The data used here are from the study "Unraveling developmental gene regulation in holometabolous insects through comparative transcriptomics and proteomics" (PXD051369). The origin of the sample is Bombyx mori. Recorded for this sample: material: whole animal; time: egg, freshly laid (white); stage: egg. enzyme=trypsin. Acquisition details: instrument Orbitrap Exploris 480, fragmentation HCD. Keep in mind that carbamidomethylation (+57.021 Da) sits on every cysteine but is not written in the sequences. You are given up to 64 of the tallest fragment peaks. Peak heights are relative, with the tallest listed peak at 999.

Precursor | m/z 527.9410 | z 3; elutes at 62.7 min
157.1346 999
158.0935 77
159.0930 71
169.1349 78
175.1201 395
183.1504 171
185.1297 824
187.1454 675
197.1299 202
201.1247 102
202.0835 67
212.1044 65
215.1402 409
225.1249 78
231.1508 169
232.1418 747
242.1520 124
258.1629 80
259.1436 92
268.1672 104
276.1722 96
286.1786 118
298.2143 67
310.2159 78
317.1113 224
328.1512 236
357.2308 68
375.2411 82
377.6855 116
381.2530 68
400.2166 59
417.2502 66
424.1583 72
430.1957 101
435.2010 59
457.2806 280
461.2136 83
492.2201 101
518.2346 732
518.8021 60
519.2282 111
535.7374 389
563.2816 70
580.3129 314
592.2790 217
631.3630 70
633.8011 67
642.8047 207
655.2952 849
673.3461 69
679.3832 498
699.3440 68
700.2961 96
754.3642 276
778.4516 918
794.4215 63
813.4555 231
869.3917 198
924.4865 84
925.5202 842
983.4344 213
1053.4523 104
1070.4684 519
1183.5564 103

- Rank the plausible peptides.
  LALTLSNDVHGNDGR
Conf.: confident, 99%

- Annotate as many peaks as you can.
  a2	157.1346
y1-NH3	158.0935
y1	175.1201
b2	185.1297
internal LT-CO	187.1454
internal LT-H2O	197.1299
internal LS	201.1247
internal SN	202.0835
internal LT	215.1402
y2	232.1418
internal ALT-H2O	268.1672
internal ALT	286.1786
b3	298.2143
internal SND	317.1113
y6^2+	328.1512
y7^2+	377.6855
b4-H2O	381.2530
internal HGND	424.1583
internal LSND	430.1957
y8^2+	435.2010
y4	461.2136
y9^2+	492.2201
y5	518.2346
y10^2+	535.7374
y11^2+	592.2790
y12-H2O^2+	633.8011
y12^2+	642.8047
y6	655.2952
y13^2+	699.3440
y7	754.3642
y8	869.3917
y9	983.4344
y10	1070.4684
y11	1183.5564